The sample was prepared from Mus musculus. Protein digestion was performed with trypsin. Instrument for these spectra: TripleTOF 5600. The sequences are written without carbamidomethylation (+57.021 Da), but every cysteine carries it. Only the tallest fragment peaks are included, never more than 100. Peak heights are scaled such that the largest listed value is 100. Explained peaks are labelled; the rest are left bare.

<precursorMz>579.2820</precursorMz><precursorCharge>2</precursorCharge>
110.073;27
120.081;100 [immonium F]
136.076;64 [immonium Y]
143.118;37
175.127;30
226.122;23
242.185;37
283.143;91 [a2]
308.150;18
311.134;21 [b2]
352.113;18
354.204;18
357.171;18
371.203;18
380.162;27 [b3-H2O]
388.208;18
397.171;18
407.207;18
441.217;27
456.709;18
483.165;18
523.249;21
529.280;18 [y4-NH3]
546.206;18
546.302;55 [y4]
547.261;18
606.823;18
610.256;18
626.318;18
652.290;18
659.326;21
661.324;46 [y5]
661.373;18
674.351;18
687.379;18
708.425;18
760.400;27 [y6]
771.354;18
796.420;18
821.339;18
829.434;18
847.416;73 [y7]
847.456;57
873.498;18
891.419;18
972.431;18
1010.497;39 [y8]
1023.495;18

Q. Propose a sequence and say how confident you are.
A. FYSVDKNER, 0.99